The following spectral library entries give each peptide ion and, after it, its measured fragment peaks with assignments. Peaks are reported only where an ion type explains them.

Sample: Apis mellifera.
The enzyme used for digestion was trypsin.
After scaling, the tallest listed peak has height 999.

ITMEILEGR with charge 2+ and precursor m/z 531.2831
```
[86.097]=999 (imm(L/I))
[104.050]=204 (imm(M))
[112.088]=77 (imm(R-NH3))
[175.120]=76 (y1)
[187.140]=231 (a2)
[197.130]=454 (b2-H2O)
[205.100]=214 (internal TM-CO)
[215.134]=170 (b2)
[232.141]=253 (y2)
[233.093]=28 (internal TM)
[300.154]=284 (internal LEG)
[328.166]=61 (b3-H2O)
[344.153]=64 (y3-NH3)
[361.180]=220 (y3)
[457.222]=55 (b4-H2O)
[474.262]=305 (y4)
[475.231]=68 (b4)
[587.354]=406 (y5)
[698.401]=49 (y6-H2O)
[716.386]=389 (y6)
[847.427]=470 (y7)
[948.472]=243 (y8)
```
Confidence: 0.99

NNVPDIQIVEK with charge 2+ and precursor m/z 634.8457
```
[70.065]=53 (imm(P))
[72.083]=92 (imm(V))
[86.096]=104 (imm(L/I))
[101.074]=49 (imm(Q))
[129.099]=78 (y1-H2O)
[147.115]=188 (y1)
[201.092]=265 (a2)
[212.063]=267 (b2-NH3)
[213.087]=225 (internal PD)
[229.095]=999 (b2)
[258.151]=98 (y2-H2O)
[276.155]=87 (y2)
[310.153]=57 (b3-H2O)
[311.134]=118 (b3-NH3)
[326.172]=141 (internal PDI)
[328.160]=276 (b3)
[375.223]=115 (y3)
[454.232]=257 (internal PDIQ)
[471.264]=102 (y8 2+)
[488.305]=187 (y4)
[567.314]=227 (internal PDIQI)
[626.317]=38 (p-NH3 2+)
[729.445]=67 (y6)
[844.466]=85 (y7)
[941.531]=577 (y8)
```
Confidence: 0.99